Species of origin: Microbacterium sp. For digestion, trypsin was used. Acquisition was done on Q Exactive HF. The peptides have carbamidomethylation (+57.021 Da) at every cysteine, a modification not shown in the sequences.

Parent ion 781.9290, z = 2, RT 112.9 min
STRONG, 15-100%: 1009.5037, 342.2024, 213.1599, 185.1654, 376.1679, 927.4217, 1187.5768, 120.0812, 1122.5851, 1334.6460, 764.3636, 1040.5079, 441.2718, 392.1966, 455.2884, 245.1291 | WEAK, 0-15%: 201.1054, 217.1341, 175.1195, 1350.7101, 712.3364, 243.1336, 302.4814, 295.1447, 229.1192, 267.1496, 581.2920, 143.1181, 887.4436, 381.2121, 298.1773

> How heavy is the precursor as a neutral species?
1561.843 Da, i.e. (m/z − 1.00728) × 2.

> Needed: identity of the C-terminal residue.
Residue: lysine (K).

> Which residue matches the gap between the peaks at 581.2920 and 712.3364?
The interval measures 131.0444 and matches methionine (M), residue mass 131.0405.

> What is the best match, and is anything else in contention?
VLEVLPSIMAEFSK (confidence 0.99)

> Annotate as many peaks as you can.
120.0812 is imm(F), 185.1654 is a2, 213.1599 is b2, 229.1192 is internal EV, 243.1336 is internal LE, 298.1773 is internal LPS, 342.2024 is b3, 381.2121 is y3, 441.2718 is b4, 455.2884 is internal LEVL, 581.2920 is y5, 712.3364 is y6, 1009.5037 is y9, 1122.5851 is y10, 1350.7101 is y12
Looks chimeric with: MPFFLYSLEEMR, 2+, precursor 781.87. Ions: 175.1195 is y1, 376.1679 is b3, 764.3636 is y6, 927.4217 is y7, 1040.5079 is y8, 1187.5768 is y9, 1334.6460 is y10